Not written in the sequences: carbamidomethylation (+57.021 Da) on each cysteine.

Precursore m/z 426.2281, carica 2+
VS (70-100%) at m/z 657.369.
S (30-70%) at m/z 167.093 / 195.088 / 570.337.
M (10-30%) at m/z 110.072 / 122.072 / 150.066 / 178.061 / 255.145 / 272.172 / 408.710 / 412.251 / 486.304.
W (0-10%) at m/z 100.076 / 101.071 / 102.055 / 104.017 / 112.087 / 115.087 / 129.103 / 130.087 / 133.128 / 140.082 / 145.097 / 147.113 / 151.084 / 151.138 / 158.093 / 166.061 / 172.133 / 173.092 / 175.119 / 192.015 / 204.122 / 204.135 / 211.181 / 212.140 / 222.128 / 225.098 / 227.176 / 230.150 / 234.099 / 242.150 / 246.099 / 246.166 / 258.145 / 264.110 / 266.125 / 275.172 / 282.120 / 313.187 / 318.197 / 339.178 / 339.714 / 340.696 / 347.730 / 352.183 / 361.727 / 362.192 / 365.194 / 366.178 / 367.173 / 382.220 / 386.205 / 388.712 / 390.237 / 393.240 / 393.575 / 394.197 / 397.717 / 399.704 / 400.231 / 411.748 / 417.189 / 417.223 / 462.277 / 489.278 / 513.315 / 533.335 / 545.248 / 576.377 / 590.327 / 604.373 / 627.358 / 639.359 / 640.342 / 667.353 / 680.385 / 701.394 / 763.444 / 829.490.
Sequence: GHSGLQPR
Probability: 99%
Modified residues: none | Formula: C35H58N14O11 | Mass error: +0.8 ppm | Order not shown by the fragments: none
Fragment assignments: 175.12 is y1, 272.17 is y2, 400.23 is y3, 513.32 is y4, 570.34 is y5, 657.37 is y6, 397.72 is y7(2+), 195.09 is b2, 282.12 is b3, 158.09 is y1-NH3, 255.15 is y2-NH3, 382.22 is y3-H2O, 639.36 is y6-H2O, 640.34 is y6-NH3, 388.71 is y7-H2O(2+), 264.11 is b3-H2O, 167.09 is a2, 417.22 is precursor-H2O(2+), 225.10 is int. HS, 242.15 is int. LQ, 258.15 is int. SGL, 386.21 is int. SGLQ, 101.07 is imm(Q), 110.07 is imm(H), 112.09 is imm(R-NH3)

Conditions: The sample was sourced from Homo sapiens. Sample details: material: T lymphocyte nuclei; silac mix: resting vs IL-2 stimulated 5 min. Tandem mass spectra were obtained by HCD.